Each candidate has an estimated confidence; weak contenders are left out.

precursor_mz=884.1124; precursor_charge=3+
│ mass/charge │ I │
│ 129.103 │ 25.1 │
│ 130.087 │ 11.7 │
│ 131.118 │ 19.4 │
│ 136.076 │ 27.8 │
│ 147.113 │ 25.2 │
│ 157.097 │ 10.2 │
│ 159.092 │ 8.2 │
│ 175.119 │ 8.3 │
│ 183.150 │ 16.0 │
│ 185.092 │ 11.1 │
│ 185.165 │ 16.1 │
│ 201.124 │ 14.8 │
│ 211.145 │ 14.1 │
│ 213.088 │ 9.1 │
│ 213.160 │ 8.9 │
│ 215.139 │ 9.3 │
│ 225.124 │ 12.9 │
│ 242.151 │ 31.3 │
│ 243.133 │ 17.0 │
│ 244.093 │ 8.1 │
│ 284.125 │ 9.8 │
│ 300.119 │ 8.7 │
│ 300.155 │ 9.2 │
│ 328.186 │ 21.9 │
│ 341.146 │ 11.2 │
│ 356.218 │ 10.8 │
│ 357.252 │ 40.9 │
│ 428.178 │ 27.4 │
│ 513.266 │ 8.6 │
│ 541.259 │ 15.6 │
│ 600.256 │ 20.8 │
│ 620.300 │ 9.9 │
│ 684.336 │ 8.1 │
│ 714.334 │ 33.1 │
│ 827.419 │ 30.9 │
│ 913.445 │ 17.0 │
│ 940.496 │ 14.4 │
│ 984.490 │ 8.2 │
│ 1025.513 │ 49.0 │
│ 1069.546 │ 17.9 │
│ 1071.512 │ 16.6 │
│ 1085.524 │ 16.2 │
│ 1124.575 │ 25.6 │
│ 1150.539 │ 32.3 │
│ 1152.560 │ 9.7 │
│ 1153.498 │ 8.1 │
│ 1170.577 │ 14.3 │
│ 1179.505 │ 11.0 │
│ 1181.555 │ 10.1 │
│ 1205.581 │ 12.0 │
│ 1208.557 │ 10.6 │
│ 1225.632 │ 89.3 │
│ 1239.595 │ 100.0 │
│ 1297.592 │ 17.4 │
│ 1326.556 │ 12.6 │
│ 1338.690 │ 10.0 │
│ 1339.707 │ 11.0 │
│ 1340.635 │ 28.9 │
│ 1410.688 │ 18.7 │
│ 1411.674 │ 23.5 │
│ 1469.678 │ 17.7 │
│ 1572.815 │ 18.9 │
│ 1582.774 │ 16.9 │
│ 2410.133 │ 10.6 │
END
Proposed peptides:
1. IQPGETLTDILETPASATQEAEHAK | 90%
Modifications: none | Elemental formula: C113H184N30O43 | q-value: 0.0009 | Source protein: IQ motif-containing GTPase-activating protein 2 (iqgap2, A2CE93) | Taxon: Danio rerio | Precursor neutral mass: 2649.315 Da | Order not fixed by the main ion series: I1-Q2, P3-I10, P14-A15, T18-Q19, E20-A24
Ions assigned: 129.103 -> y1-H2O, 130.087 -> y1-NH3, 147.113 -> y1, 201.124 -> y2-NH3, 225.124 -> b2-NH3, 242.151 -> b2, 284.125 -> PGE internal, 356.218 -> ILE internal, 620.300 -> y12^2, 684.336 -> y6, 913.445 -> y8, 984.490 -> y9, 1071.512 -> y10, 1208.557 -> b23-NH3^2, 1239.595 -> y12, 1340.635 -> y13, 1469.678 -> y14, 1582.774 -> y15

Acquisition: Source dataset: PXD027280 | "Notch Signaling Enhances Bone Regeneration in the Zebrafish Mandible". Organism of origin: Danio rerio. Recorded for this sample: material: regenerating mandible tissue. Digestion protease: trypsin. Instrument: Q Exactive HF. Charge deconvolution was applied to those fragments whose charge was readable.